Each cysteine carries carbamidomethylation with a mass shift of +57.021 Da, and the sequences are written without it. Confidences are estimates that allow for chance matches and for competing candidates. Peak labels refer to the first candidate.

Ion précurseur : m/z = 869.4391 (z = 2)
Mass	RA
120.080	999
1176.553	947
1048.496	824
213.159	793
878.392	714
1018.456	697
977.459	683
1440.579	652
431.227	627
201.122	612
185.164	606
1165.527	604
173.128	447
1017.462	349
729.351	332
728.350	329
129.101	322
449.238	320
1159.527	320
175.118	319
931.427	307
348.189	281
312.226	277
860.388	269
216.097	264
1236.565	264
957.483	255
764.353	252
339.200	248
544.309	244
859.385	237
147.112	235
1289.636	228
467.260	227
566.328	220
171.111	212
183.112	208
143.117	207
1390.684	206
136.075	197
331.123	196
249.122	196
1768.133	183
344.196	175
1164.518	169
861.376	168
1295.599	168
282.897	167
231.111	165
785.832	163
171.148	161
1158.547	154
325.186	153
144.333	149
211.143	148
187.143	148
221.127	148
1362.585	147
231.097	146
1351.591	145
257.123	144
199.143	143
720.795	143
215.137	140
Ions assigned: 120.080 -> imm. F, 1176.553 -> y11, 1048.496 -> y10, 878.392 -> y8, 977.459 -> y9, 431.227 -> b4-H2O, 201.122 -> b2, 173.128 -> a2, 449.238 -> b4, 1159.527 -> y11-NH3, 175.118 -> y1, 348.189 -> b3, 860.388 -> y8-H2O, 764.353 -> y7, 544.309 -> b5-H2O, 1289.636 -> y12, 183.112 -> b2-H2O, 1390.684 -> y13, 249.122 -> FT internal, 231.111 -> FT-H2O internal, 1158.547 -> y11-H2O, 187.143 -> TI-CO internal, 221.127 -> FT-CO internal, 231.097 -> TE internal, 215.137 -> TI internal
Potential peptides:
1. SLFTIQAVNSNGTTER (99%)
Elemental formula: C73H120N22O27
Monoisotopic mass: 1736.8693 Da
Error: -3.3 ppm
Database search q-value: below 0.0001
From protein: ubiquitinyl hydrolase 1 (USP11, A0A671YQR4)
Organism: Sparus aurata
Measured neutral mass: 1736.864 Da
Apparently also in the isolation window: VATNDAFSAMGGMGGPPR, 2+, precursor 868.41. Ions: 171.111 -> b2, 728.350 -> y8, 859.385 -> y9, 1017.462 -> y11, 1164.518 -> y12

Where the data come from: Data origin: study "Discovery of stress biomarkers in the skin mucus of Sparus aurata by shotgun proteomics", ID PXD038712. Origin (species): Sparus aurata. Sample details: material: skin mucus; treatment: repeated net-handling. The sample was digested using trypsin. The instrument used was Q Exactive.